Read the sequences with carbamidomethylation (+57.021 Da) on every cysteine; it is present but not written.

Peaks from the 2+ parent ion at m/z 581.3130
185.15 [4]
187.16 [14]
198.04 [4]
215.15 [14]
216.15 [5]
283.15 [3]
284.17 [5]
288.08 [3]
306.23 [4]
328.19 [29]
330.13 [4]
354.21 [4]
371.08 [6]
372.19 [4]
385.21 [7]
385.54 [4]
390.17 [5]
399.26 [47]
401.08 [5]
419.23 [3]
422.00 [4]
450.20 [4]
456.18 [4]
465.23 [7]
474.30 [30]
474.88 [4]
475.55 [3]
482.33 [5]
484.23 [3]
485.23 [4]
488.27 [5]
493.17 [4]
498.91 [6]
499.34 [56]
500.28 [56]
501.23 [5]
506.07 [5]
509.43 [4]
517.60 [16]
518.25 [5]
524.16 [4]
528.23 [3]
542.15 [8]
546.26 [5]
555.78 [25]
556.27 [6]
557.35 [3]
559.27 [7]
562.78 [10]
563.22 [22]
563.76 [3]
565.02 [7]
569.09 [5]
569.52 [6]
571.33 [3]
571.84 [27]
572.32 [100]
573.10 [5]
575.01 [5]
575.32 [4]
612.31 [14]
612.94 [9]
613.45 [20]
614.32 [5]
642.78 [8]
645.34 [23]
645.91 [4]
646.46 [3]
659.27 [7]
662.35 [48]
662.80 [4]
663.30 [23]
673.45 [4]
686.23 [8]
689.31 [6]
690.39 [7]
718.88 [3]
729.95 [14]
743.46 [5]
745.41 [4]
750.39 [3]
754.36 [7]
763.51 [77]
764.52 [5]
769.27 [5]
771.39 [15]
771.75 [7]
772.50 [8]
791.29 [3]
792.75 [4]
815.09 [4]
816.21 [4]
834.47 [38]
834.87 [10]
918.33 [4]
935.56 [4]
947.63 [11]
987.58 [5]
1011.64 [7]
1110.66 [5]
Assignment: DVLATYPNIR (confidence 99%)
Elemental formula: C52H84N14O16
Matched intensity: 46%
Bonds covered: 6 of 9
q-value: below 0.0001
Source protein: Uncharacterized protein (AB1Y20_011202, A0AB34IPS1)
Residues whose order the peaks leave open: D1-V2, P7-I9
Fragment annotation: parent-H2O++ 572.32, y6 763.51, y4 499.34, y5 662.35, b4 399.26, y7 834.47, y8++ 474.30, b3 328.19, b6-H2O or y5-NH3 645.34, b2 215.15, a2 187.16, y8 947.63, y3-NH3 385.21, y6 iso1 764.52, b9 987.58, y6-H2O 745.41

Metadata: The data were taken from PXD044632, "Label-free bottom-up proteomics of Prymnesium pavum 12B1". Sample species: Prymnesium parvum. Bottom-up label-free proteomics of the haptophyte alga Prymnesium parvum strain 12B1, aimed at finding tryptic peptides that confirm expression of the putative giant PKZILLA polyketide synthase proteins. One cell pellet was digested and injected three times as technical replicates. The sample: strain: 12B1; material: lyophilized cell pellet; extract: tryptic peptides (urea/SDS lysate). Proteins were digested with trypsin. Fragmentation was carried out by CID, with Orbitrap Fusion as the instrument. Fragment tolerance: 0.5 m/z.